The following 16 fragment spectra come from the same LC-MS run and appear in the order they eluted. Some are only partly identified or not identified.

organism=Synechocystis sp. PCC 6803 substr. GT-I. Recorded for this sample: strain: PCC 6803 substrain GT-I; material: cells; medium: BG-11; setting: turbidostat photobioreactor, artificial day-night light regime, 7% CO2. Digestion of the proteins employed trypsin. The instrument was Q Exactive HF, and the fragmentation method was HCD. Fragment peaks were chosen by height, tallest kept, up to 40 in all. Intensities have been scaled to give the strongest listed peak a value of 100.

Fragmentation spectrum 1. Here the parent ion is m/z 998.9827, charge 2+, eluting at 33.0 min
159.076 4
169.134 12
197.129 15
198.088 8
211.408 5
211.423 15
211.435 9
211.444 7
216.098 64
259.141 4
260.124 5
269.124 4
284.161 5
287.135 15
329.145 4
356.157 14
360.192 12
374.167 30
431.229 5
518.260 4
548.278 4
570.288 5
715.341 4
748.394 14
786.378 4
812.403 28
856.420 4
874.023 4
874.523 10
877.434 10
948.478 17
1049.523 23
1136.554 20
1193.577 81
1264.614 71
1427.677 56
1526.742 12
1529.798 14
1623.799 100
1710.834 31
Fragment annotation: {"y6": 548.278, "y8 +SL": 748.394, "y9 +E": 877.434, "y10 +A": 948.478, "y11 +T": 1049.523, "y12 +S": 1136.554, "y13 +G": 1193.577, "y14 +A": 1264.614, "y15 +Y": 1427.677, "y16 +V": 1526.742, "y17 +P": 1623.799, "y17^2+": 812.403, "y18 +S": 1710.834, "b2 +NT": 216.098, "b3 +A": 287.135, "b4 +S": 374.167, "b6 +PV": 570.288, "b2-H2O": 198.088, "b3-H2O": 269.124, "b4-H2O": 356.157, "b7-H2O": 715.341, "b8-H2O": 786.378, "a3": 259.141, "internal AS": 159.076, "internal PV-CO": 169.134, "internal PV": 197.129, "internal TAS": 260.124, "internal SPV": 284.161, "internal PVY": 360.192, "internal PVYA": 431.229}
Matches:
1. NTASPVYAGSTAESLRGTSAG (0.99)

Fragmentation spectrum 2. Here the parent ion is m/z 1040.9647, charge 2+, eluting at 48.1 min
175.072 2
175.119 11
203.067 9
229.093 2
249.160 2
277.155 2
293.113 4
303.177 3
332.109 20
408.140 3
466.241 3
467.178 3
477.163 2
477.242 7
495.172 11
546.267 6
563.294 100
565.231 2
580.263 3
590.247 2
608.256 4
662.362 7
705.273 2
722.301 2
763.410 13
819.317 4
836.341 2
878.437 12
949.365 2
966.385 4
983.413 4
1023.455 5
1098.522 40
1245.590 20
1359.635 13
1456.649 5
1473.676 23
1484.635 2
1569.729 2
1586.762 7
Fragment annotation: {"y1 +R": 175.119, "y2 +Q": 303.177, "y3 +Y": 466.241, "y4 +P": 563.294, "y5 +V": 662.362, "y6 +T": 763.410, "y7 +D": 878.437, "y9 +GY": 1098.522, "y10 +F": 1245.590, "y11 +N": 1359.635, "y12 +N": 1473.676, "y13 +L": 1586.762, "b2 +SD": 203.067, "b3 +E": 332.109, "b4 +Y": 495.172, "b5 +L": 608.256, "b6 +N": 722.301, "b7 +N": 836.341, "b8 +F": 983.413, "y4-NH3": 546.267, "y12-NH3": 1456.649, "y13-NH3": 1569.729, "b4-H2O": 477.163, "b5-H2O": 590.247, "b6-NH3": 705.273, "b7-NH3": 819.317, "b8-NH3": 966.385, "a2": 175.072, "a4": 467.178, "a5": 580.263, "internal NN": 229.093, "internal YL-CO": 249.160, "internal YL": 277.155, "internal EY": 293.113, "internal DEY": 408.140}
Matches:
1. SDEYLNNFGYDTVPYQR (0.99)

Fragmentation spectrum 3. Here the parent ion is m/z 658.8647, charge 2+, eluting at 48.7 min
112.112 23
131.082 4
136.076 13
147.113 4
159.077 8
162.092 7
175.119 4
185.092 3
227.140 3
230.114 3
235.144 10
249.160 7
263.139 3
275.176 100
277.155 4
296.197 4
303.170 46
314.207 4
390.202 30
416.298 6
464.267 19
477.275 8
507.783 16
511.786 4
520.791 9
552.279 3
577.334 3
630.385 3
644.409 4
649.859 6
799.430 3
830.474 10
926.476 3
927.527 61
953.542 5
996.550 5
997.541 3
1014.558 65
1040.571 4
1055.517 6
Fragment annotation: nothing assigned
Matches: not identified

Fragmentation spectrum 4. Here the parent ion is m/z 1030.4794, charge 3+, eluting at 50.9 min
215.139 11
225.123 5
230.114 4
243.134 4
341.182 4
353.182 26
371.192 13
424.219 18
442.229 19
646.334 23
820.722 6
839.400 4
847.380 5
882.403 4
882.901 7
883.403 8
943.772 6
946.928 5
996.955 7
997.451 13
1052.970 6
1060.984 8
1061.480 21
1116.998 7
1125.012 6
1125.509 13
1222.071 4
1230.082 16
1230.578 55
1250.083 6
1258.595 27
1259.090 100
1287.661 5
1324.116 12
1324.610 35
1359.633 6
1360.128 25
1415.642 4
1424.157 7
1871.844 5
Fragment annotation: {"y5": 646.334, "y11": 1287.661, "y14^2+ +MC[+57.0215]D": 847.380, "y15^2+ +A": 882.901, "y16^2+ +Q": 946.928, "y17^2+ +T": 997.451, "y18^2+ +Q": 1061.480, "y19^2+ +Q": 1125.509, "y21^2+ +PL": 1230.578, "y22^2+ +G": 1259.090, "y23^2+ +M": 1324.610, "y24^2+ +A": 1360.128, "y25^2+ +Q": 1424.157, "b2 +EI": 243.134, "b3 +Q": 371.192, "b4 +A": 442.229, "y18-NH3^2+": 1052.970, "y19-NH3^2+": 1116.998, "y21-NH3^2+": 1222.071, "y22-H2O^2+": 1250.083, "y25-NH3^2+": 1415.642, "b2-H2O": 225.123, "b3-H2O": 353.182, "b4-H2O": 424.219, "a2": 215.139, "internal QT": 230.114, "y15^2+ isotope": 883.403}
Matches:
1. EIQAMGPLQQTQAMC[+57.0215]DLAN[+0.9840]RADTPLC[+57.0215]R (0.95)

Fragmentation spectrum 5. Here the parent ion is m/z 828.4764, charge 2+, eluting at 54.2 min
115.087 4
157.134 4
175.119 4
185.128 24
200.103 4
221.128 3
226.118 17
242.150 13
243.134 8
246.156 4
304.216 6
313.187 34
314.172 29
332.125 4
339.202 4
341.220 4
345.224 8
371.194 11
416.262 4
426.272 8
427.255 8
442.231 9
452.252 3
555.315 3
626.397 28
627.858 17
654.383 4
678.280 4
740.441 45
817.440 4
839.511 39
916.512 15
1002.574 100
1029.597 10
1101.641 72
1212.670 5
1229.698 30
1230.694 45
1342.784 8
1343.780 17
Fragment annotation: {"y1 +R": 175.119, "y2 +A": 246.156, "y3 +V": 345.224, "y4 +A": 416.262, "y6 +PI": 626.397, "y7 +N": 740.441, "y8 +V": 839.511, "y9 +Y": 1002.574, "y10 +V": 1101.641, "y11 +Q": 1229.698, "y12 +L": 1342.784, "b2 +IA": 185.128, "b3 +Q[+0.9840]": 314.172, "b4 +L": 427.255, "b5 +Q": 555.315, "b6 +V": 654.383, "b7 +Y": 817.440, "b8 +V": 916.512, "y11-NH3": 1212.670, "a2": 157.134, "internal LQ": 242.150, "internal Q[+0.9840]L": 243.134, "internal LQV": 341.220, "internal Q[+0.9840]LQ": 371.194, "internal AQ[+0.9840]LQ": 442.231}
Matches:
1. IAQ[+0.9840]LQVYVNPIAVAR (0.70)
2. IAQLQ[+0.9840]VYVNPIAVAR (0.30)
The fragments leave the site open.

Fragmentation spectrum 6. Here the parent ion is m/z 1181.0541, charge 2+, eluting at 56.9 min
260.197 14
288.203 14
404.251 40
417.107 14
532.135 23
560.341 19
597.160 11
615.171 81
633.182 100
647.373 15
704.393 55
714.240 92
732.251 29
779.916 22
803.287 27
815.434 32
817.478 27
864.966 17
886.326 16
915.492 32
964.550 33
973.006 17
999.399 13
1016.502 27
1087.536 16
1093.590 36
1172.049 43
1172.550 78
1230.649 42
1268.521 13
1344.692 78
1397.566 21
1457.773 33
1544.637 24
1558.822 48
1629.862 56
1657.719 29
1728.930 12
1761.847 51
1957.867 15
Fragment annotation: {"y2 +IK": 260.197, "y4 +GS": 404.251, "y6 +GV": 560.341, "y7 +S": 647.373, "y8 +G": 704.393, "y9 +L": 817.478, "y10 +F": 964.550, "y11 +E": 1093.590, "y12 +H": 1230.649, "y13 +N": 1344.692, "y14 +I": 1457.773, "y15 +T": 1558.822, "y15^2+": 779.916, "y16 +A": 1629.862, "y16^2+": 815.434, "y17 +V": 1728.930, "y17^2+": 864.966, "y18^2+ +T": 915.492, "y19^2+ +D": 973.006, "b4": 417.107, "b5 +D": 532.135, "b6 +T": 633.182, "b7 +V": 732.251, "b8 +A": 803.287, "b12": 1268.521, "b13 +E": 1397.566, "b14 +F": 1544.637, "b15 +L": 1657.719, "b19": 1957.867, "b6-H2O": 615.171, "b7-H2O": 714.240, "b9-H2O": 886.326, "precursor-H2O^2+": 1172.049, "precursor-NH3^2+": 1172.550}
Matches:
1. C[+39.9949]SADDTVATINHEFLGSGVGSIK (0.70)
2. anything else (0.30)

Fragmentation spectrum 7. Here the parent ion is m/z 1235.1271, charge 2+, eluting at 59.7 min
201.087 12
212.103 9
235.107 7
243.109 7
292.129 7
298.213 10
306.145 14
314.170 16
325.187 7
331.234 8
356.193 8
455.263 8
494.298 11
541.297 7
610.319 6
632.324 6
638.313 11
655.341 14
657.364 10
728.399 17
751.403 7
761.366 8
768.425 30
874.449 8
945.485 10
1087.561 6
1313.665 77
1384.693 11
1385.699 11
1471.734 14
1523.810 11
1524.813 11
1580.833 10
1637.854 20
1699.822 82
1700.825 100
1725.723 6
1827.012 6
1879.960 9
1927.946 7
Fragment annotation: {"y5": 632.324, "y6 +E": 761.366, "y7 +L": 874.449, "y8 +A": 945.485, "y10 +AA": 1087.561, "y12 +PE": 1313.665, "y13 +A": 1384.693, "y14 +S": 1471.734, "y16 +PM": 1699.822, "b2 +AE": 201.087, "b3 +I": 314.170, "b6 +VGA": 541.297, "b7 +N": 655.341, "b8 +L": 768.425, "b7-NH3": 638.313, "b8-NH3": 751.403, "internal GAN": 243.109, "internal NLP": 325.187, "internal GANL": 356.193, "y13 isotope": 1385.699, "y16 isotope": 1700.825}
Matches:
1. AEIVGANLPMSAPEAAALEDLEQK picked at isotope +2 (0.99)

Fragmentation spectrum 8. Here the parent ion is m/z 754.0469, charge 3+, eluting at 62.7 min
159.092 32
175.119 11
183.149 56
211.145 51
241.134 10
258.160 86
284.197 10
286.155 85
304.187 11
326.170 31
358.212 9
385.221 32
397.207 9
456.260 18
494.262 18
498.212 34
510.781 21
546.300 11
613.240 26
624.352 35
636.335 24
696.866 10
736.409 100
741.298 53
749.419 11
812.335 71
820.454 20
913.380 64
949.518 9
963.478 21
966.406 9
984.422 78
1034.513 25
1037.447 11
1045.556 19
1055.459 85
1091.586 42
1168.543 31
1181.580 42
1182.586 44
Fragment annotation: {"y1 +R": 175.119, "y3 +YC[+57.0215]": 498.212, "y4 +D": 613.240, "y5 +Q": 741.298, "y6 +A": 812.335, "y7 +T": 913.380, "y8 +A": 984.422, "y9 +A": 1055.459, "y10 +I": 1168.543, "b2 +WV": 286.155, "b3 +V": 385.221, "b4 +A": 456.260, "b6 +PA": 624.352, "b9 +PID": 949.518, "b11 +AA": 1091.586, "y8-H2O": 966.406, "y9-H2O": 1037.447, "a2": 258.160, "internal PI-CO": 183.149, "internal PI": 211.145, "internal PID": 326.170, "internal APID": 397.207, "internal PAPID": 494.262, "immonium W": 159.092}
Matches:
1. WVVAPAPIDAAIAATAQDYC[+57.0215]R picked at isotope +1 (0.99)

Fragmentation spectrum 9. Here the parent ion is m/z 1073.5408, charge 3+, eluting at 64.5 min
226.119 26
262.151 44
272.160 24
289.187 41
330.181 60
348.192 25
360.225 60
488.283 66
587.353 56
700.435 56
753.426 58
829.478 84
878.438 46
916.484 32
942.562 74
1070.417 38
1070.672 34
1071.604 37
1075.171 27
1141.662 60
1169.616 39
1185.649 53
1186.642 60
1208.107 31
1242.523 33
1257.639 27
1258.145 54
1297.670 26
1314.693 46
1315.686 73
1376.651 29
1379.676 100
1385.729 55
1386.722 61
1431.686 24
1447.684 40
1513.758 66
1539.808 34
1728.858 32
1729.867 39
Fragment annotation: {"y2 +SR": 262.151, "y9": 916.484, "y23^2+": 1208.107, "y24^2+ +V": 1257.639, "y26^2+ +N[+0.9840]E": 1379.676, "b3 +ISF": 348.192, "b3-H2O": 330.181, "b29-H2O^2+": 1513.758, "y24^2+ isotope": 1258.145}
Matches:
1. ISFIN[+0.9840]EVANIC[+57.0215]DRVGADVTQVAQGIGLDSR (0.60)
2. anything else (0.40)

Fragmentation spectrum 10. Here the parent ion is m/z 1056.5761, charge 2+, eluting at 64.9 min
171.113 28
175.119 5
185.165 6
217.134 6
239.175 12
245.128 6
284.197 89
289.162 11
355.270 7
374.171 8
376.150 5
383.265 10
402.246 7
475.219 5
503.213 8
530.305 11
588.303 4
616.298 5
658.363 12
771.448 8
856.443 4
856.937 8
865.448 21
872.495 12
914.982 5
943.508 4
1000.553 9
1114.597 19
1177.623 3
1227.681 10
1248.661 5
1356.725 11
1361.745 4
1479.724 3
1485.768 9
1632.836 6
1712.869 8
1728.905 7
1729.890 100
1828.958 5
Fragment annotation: {"y1 +R": 175.119, "y2 +N": 289.162, "y3 +I": 402.246, "y4 +Q": 530.305, "y5 +Q": 658.363, "y6 +L": 771.448, "y7 +T": 872.495, "y8 +Q": 1000.553, "y9 +N": 1114.597, "y10 +L": 1227.681, "y11 +Q[+0.9840]": 1356.725, "y12 +E": 1485.768, "y13 +F": 1632.836, "y14 +P": 1729.890, "y14^2+": 865.448, "y15 +V": 1828.958, "y15^2+": 914.982, "b2 +AV": 171.113, "b3 +I": 284.197, "b4 +V": 383.265, "y14-NH3": 1712.869, "y14-H2O^2+": 856.443, "y14-NH3^2+": 856.937, "a4": 355.270, "internal PF-CO": 217.134, "internal PF": 245.128, "internal PFE": 374.171, "internal PFEQ[+0.9840]": 503.213, "internal PFEQ[+0.9840]L": 616.298}
Matches:
1. AVIVPFEQ[+0.9840]LNQTLQQINR (0.99)

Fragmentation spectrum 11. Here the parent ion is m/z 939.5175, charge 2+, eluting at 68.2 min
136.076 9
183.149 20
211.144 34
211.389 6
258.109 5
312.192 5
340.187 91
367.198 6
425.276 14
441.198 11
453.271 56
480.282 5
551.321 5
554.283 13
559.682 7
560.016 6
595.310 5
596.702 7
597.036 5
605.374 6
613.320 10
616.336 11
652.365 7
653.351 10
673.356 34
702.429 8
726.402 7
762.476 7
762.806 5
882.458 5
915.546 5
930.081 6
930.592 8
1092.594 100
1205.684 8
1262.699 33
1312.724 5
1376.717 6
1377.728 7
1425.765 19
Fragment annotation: {"y3 +GYK": 367.198, "y4 +I": 480.282, "y5 +A": 551.321, "y6 +T": 652.365, "y8 +TE": 882.458, "y10 +PL": 1092.594, "y11 +I": 1205.684, "y12 +G": 1262.699, "y13 +Y": 1425.765, "b2 +[+26.0157]-LA": 211.144, "b3 +E": 340.187, "b4 +L": 453.271, "b5 +Y": 616.336, "b6 +G": 673.356, "a2": 183.149, "a3": 312.192, "a4": 425.276, "internal PLTETA": 613.320, "immonium Y": 136.076}
Matches:
1. [+26.0157]-LAELYGIPLTETAIGYK (0.90)

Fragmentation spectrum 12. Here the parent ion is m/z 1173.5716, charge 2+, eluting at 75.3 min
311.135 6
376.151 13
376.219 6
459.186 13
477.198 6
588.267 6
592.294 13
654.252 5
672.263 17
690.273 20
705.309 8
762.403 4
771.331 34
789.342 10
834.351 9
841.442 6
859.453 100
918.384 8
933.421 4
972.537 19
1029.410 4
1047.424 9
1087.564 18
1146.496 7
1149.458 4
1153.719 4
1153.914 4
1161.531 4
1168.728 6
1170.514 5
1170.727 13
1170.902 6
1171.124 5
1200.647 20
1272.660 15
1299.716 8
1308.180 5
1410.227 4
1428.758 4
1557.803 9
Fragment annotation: {"y3 +TQK": 376.219, "y5 +SE": 592.294, "y7 +GL": 762.403, "y8 +P": 859.453, "y9 +I": 972.537, "y10 +D": 1087.564, "y11 +L": 1200.647, "y12 +V": 1299.716, "y13 +E": 1428.758, "y14 +E": 1557.803, "b3 +[+27.9949]-NAP": 311.135, "b6 +YDT": 690.273, "b7 +V": 789.342, "b8 +E": 918.384, "b9 +E": 1047.424, "b10 +V": 1146.496, "y8-H2O": 841.442, "b6-H2O": 672.263, "b7-H2O": 771.331, "b9-H2O": 1029.410, "internal PYD": 376.151, "internal PYDT": 477.198, "internal PYDTVE": 705.309}
Matches:
1. [+27.9949]-NAPYDTVEEVLDIPGLSETQK (0.85)
2. anything else (0.15)

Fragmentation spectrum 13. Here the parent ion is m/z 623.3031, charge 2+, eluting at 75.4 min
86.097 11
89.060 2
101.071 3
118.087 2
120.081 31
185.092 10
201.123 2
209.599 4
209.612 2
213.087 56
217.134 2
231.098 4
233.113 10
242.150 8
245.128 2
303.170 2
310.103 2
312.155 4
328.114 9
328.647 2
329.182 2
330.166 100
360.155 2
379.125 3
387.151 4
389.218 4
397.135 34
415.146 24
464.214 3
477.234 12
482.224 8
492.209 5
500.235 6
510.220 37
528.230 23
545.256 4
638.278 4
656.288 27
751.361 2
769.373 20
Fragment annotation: {"y1 +V": 118.087, "y2 +D": 233.113, "y3 +P": 330.166, "y4 +F": 477.234, "b2 +[+26.0157]-EG": 213.087, "b3 +D": 328.114, "b4 +S": 415.146, "b5 +I": 528.230, "b6 +Q": 656.288, "b7 +L": 769.373, "y3-H2O": 312.155, "b3-H2O": 310.103, "b4-H2O": 397.135, "b5-H2O": 510.220, "b6-H2O": 638.278, "b7-H2O": 751.361, "a2": 185.092, "a4": 387.151, "a5": 500.235, "internal SI": 201.123, "internal FP-CO": 217.134, "internal IQ": 242.150, "internal FP": 245.128, "internal SIQ": 329.182, "internal FPD": 360.155, "internal QLF": 389.218, "immonium L/I": 86.097, "immonium Q": 101.071, "immonium F": 120.081}
Matches:
1. [+26.0157]-EGDSIQLFPDV (0.90)

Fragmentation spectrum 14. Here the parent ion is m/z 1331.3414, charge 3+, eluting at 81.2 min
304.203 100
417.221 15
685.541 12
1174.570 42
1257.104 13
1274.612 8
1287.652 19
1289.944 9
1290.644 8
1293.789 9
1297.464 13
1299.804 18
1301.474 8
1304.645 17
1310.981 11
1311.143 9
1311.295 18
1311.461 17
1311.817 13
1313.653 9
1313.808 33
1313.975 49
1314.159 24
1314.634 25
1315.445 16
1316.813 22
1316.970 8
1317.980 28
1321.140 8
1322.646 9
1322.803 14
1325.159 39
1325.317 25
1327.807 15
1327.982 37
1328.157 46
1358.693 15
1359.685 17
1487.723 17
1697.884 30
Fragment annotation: {"y3 +NQR": 417.221, "y10": 1174.570, "y11 +L": 1287.652, "y12 +A": 1358.693, "y13 +E": 1487.723, "y15 +PI": 1697.884, "y24^2+": 1321.140, "precursor-H2O^3+": 1325.317, "y12 isotope": 1359.685}
Matches:
1. LIDENTIGVIGILGSTFDGSYEPIEALN[+0.9840]DALETLNQR (0.50)
2. anything else (0.50)

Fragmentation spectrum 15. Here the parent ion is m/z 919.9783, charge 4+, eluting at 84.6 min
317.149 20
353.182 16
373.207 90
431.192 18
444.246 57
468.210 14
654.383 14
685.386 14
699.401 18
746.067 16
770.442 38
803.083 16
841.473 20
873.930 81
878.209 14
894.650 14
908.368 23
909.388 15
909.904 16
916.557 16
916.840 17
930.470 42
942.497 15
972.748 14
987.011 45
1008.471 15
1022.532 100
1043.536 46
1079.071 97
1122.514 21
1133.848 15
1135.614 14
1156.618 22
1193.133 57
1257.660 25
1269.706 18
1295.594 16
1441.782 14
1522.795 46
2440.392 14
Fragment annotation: {"y3 +PEK": 373.207, "y4 +A": 444.246, "y7 +GAI": 685.386, "y9 +EQ": 942.497, "y10 +T": 1043.536, "y11 +I": 1156.618, "y12 +I": 1269.706, "y14 +TA": 1441.782, "y23^2+": 1193.133, "b9": 1008.471, "b10 +N": 1122.514, "internal PAFD": 431.192}
Matches:
1. ITPEGAEFYNPAFDVTPASLITAIITEQGAIAPEK picked at isotope +2 (0.90)

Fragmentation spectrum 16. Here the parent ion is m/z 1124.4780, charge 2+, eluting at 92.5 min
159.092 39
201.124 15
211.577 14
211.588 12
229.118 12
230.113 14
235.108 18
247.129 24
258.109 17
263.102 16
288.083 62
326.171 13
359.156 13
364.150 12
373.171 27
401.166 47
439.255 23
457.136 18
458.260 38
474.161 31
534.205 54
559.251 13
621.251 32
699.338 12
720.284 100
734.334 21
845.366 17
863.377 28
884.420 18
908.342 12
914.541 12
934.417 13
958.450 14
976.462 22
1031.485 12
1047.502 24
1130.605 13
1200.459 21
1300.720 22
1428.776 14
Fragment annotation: {"y2 +LD": 247.129, "y5 +N[+0.9840]GD": 534.205, "y6 +W": 720.284, "y8 +GM": 908.342, "y10 +YE": 1200.459, "b2 +DF": 263.102, "b3 +T": 364.150, "b5 +QE": 621.251, "b6 +L": 734.334, "b7 +E": 863.377, "b8 +L": 976.462, "b9 +A": 1047.502, "y2-H2O": 229.118, "y4-H2O": 401.166, "b7-H2O": 845.366, "b8-H2O": 958.450, "a2": 235.108, "internal TQ": 230.113, "internal QE": 258.109, "internal N[+0.9840]GD": 288.083, "internal TQE": 359.156, "internal WN[+0.9840]GD": 474.161, "immonium W": 159.092}
Matches:
1. DFTQELELAYEGMWN[+0.9840]GDLD picked at isotope +1 (0.90)